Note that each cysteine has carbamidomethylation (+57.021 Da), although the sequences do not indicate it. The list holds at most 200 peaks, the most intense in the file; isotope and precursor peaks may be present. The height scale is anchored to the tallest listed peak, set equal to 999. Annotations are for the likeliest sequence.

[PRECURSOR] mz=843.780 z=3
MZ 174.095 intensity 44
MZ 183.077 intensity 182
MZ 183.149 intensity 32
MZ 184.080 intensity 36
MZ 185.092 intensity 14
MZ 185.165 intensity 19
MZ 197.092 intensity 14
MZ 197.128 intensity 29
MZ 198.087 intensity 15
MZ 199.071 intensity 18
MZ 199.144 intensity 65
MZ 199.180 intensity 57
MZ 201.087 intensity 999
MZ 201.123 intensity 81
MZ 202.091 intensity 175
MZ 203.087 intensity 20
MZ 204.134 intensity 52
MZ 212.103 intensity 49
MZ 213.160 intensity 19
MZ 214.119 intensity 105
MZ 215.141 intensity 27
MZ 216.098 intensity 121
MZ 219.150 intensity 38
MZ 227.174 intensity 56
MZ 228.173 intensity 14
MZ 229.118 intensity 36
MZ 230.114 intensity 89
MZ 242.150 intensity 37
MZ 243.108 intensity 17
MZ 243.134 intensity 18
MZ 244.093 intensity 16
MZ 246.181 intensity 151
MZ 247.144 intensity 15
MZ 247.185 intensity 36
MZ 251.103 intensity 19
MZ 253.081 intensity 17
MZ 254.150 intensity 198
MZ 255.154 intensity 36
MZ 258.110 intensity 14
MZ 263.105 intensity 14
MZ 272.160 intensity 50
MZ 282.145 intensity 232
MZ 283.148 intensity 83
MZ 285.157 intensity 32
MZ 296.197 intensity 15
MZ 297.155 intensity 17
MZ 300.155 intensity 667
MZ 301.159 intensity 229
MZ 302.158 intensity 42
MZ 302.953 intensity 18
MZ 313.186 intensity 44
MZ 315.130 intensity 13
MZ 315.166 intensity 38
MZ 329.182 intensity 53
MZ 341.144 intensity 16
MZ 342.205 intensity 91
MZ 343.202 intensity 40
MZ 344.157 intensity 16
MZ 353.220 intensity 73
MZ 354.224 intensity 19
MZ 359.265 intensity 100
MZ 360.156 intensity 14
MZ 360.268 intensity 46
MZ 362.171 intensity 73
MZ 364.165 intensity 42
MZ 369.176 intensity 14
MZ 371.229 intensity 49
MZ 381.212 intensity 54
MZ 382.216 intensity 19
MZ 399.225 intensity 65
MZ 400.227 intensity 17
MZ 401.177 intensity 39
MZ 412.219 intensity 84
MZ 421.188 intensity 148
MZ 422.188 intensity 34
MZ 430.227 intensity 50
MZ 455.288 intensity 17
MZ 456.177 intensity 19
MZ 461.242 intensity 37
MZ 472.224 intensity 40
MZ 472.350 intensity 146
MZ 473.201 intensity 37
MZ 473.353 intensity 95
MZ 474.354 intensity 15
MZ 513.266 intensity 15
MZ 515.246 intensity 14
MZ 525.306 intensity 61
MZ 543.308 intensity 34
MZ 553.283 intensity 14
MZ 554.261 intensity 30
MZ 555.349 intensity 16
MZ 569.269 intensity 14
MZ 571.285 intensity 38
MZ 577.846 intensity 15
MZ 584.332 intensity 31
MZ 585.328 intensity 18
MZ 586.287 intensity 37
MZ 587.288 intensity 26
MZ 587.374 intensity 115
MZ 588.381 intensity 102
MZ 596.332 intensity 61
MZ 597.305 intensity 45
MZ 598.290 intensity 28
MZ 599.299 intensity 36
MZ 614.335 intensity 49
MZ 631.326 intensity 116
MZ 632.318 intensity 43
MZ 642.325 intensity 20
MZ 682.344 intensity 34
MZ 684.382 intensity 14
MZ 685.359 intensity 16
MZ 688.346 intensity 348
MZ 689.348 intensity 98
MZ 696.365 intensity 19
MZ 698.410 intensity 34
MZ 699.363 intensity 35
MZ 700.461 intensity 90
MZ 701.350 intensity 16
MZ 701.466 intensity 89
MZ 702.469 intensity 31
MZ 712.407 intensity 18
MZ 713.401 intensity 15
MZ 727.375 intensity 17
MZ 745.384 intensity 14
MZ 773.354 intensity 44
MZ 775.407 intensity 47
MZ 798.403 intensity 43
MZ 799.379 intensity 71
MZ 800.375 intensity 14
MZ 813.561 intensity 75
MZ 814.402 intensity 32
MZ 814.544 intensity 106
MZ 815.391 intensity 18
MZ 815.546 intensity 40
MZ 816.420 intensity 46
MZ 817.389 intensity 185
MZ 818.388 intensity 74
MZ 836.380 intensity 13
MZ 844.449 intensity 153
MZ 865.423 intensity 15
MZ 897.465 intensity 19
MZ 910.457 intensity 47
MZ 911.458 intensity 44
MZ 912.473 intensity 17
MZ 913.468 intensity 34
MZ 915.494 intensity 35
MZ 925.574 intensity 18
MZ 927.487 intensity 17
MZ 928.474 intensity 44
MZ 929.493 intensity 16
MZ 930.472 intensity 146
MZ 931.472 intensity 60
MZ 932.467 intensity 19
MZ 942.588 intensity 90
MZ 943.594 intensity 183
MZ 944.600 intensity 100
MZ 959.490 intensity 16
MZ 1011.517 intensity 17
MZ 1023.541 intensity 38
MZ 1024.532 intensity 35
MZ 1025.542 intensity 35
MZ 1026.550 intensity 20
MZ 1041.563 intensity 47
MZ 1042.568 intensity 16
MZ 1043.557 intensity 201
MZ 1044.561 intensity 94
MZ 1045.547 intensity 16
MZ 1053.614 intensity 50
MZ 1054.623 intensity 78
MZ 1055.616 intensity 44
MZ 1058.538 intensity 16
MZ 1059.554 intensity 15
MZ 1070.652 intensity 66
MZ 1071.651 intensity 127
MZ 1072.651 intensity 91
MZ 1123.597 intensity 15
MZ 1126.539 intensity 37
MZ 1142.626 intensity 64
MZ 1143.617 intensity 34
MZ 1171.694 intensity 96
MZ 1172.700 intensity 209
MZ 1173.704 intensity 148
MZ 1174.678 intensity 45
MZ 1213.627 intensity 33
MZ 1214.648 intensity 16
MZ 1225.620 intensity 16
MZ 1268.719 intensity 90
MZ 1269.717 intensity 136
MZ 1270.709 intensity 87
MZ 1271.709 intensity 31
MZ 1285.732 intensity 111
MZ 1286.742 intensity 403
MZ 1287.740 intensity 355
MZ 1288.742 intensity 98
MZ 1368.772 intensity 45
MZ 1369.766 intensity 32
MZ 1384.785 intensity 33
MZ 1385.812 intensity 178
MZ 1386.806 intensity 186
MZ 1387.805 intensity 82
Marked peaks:
m/z 204.134: y2 +GK
m/z 364.165: y3 +C
m/z 421.188: y4 +G
m/z 631.326: y6 +PI
m/z 688.346: y7 +G
m/z 817.389: y8 +E
m/z 930.472: y9 +L
m/z 1043.557: y10 +L
m/z 1142.626: y11 +V
m/z 201.123: b2 +SL
m/z 329.182: b3 +Q
m/z 430.227: b4 +T
m/z 543.308: b5 +L
m/z 745.384: b7 +AM
m/z 816.420: b8 +A
m/z 915.494: b9 +V
m/z 799.379: y8-18
m/z 912.473: y9-18
m/z 412.219: b4-18
m/z 525.306: b5-18
m/z 727.375: b7-18
m/z 242.150: int. AVA
m/z 282.145: int. LEG-18
m/z 285.157: int. NAV
m/z 300.155: int. LEG
m/z 401.177: int. ASQN
m/z 455.288: int. VLLE
m/z 283.148: int. LEG-18 isotope
m/z 301.159: int. LEG isotope
m/z 422.188: y4 isotope
m/z 689.348: y7 isotope
m/z 818.388: y8 isotope
m/z 913.468: y9-18 isotope
m/z 931.472: y9 isotope
m/z 932.467: y9 2nd isotope
m/z 1044.561: y10 isotope
Peptide call: SLQTLAMAVASQNAVLLEGPIGCGK at M+1
Confidence: probable, 90%
Also possible: none found
Mods: only the fixed ones | Elemental formula: C108H186N30O35S2 | Intensity explained: 27% | Bond coverage: 16 of 24 | From protein: Midasin (MDN1, Q9NU22) | Protein positions: 311-335

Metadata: Sample from Homo sapiens. Conditions of this sample: material: cell line; strain: OVCAR5. Protease for the digest: trypsin. Spectra were acquired by HCD fragmentation.